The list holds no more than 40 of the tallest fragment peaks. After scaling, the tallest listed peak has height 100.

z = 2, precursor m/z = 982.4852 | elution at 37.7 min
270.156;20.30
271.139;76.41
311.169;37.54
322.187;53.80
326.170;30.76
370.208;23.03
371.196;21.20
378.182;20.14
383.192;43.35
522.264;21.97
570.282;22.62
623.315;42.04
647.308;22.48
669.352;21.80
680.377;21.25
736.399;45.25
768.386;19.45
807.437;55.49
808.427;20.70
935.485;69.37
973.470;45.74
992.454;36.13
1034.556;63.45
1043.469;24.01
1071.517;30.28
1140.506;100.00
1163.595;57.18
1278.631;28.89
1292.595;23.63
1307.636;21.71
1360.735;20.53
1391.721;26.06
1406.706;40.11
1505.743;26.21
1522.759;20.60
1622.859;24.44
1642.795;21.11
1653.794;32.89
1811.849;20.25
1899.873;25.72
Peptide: NPVMMLDEIDKLGADFR [very high, 99%]
Mods: none | Formula: C85H138N22O27S2 | Share of listed intensity explained: 39% | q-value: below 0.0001 | Neutral mass: 1962.956 Da
Assignments:
270.156;20.30 (?)
271.139;76.41 (?)
311.169;37.54 (b3)
322.187;53.80 (y2)
326.170;30.76 (?)
370.208;23.03 (?)
371.196;21.20 (?)
378.182;20.14 (?)
383.192;43.35 (?)
522.264;21.97 (?)
570.282;22.62 (?)
623.315;42.04 (?)
647.308;22.48 (?)
669.352;21.80 (?)
680.377;21.25 (?)
736.399;45.25 (?)
768.386;19.45 (?)
807.437;55.49 (?)
808.427;20.70 (?)
935.485;69.37 (?)
973.470;45.74 (precursor-H2O(2+))
992.454;36.13 (?)
1034.556;63.45 (y9)
1043.469;24.01 (b9)
1071.517;30.28 (?)
1140.506;100.00 (b10-H2O)
1163.595;57.18 (y10)
1278.631;28.89 (y11)
1292.595;23.63 (?)
1307.636;21.71 (?)
1360.735;20.53 (?)
1391.721;26.06 (y12)
1406.706;40.11 (?)
1505.743;26.21 (y13-NH3)
1522.759;20.60 (y13)
1622.859;24.44 (?)
1642.795;21.11 (b15)
1653.794;32.89 (y14)
1811.849;20.25 (?)
1899.873;25.72 (?)

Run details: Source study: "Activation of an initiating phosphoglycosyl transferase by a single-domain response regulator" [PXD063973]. The sample was obtained from Myxococcus xanthus DK 1622. Experimental condition: strain: DK1622 background; material: cells. Peptides were generated by digestion with trypsin. The measurements used Orbitrap Exploris 480 as the mass spectrometer and HCD for fragmentation.